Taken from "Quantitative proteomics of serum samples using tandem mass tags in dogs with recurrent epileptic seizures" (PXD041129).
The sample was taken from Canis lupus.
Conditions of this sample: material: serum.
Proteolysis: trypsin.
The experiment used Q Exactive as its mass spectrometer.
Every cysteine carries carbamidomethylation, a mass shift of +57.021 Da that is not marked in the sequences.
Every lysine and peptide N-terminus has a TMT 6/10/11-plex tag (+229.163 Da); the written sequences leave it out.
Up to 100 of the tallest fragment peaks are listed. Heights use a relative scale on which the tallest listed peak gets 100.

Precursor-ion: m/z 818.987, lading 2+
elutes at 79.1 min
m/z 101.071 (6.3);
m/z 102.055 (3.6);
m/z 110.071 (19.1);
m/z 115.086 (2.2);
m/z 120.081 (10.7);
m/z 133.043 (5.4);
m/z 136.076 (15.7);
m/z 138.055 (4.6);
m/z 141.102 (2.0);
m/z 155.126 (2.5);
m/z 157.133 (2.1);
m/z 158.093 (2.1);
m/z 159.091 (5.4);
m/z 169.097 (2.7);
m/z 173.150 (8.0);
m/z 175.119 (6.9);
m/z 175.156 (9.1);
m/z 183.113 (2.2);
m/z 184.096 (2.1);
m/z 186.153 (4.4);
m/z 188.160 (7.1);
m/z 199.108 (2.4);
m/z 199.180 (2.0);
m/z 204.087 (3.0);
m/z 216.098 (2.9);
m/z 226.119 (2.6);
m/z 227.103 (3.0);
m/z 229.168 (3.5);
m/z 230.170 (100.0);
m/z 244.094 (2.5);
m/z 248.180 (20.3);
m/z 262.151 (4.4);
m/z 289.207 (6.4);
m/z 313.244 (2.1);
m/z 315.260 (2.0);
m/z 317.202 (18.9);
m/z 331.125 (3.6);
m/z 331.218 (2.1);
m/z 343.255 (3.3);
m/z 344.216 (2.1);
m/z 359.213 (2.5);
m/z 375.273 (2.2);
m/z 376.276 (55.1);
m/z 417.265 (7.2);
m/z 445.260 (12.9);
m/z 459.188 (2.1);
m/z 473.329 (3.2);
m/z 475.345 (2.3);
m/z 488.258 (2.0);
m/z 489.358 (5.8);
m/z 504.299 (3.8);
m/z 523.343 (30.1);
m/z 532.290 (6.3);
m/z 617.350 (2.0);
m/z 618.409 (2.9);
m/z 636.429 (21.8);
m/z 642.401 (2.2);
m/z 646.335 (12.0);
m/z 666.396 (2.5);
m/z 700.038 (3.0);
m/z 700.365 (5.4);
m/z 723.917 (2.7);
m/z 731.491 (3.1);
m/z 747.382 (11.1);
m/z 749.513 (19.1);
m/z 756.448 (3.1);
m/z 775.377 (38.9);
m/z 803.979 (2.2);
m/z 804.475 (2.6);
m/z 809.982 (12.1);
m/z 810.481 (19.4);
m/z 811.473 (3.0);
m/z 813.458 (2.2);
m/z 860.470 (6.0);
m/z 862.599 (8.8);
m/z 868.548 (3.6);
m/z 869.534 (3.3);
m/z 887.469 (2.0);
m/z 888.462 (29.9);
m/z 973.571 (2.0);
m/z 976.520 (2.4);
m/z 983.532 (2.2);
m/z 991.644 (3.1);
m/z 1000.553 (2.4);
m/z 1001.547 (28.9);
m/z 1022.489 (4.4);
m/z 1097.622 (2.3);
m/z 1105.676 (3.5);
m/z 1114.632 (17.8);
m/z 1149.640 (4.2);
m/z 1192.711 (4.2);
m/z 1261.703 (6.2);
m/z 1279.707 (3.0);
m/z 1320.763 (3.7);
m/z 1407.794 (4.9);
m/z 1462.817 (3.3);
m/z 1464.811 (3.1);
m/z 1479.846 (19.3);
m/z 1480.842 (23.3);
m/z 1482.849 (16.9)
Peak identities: 101.071 = immonium Q, 102.055 = immonium E, 120.081 = immonium F, 216.098 = internal QS, 230.170 = whole tag, 244.094 = internal NE, 289.207 = a1, 317.202 = b1, 331.125 = internal SNE, 376.276 = y1, 417.265 = a2, 445.260 = b2, 504.299 = a3, 523.343 = y2, 532.290 = b3, 636.429 = y3, 646.335 = b4, 747.382 = a5, 749.513 = y4, 775.377 = b5, 809.982 = parent-H2O^2, 810.481 = parent-NH3^2, 860.470 = a6, 862.599 = y5, 888.462 = b6, 983.532 = b7-H2O, 991.644 = y6, 1001.547 = b7, 1105.676 = y7, 1114.632 = b8, 1192.711 = y8, 1261.703 = b9, 1320.763 = y9
Rank 1: SQSNEILLFK
Confidence in the match: firm
Mods: only the fixed ones | Molecular formula: C69[13C]8H127N15[15N]2O21 | Monoisotopic mass: 1635.9602 Da | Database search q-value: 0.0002 | Precursor neutral mass: 1635.959 Da | Order not fixed by the main ion series: none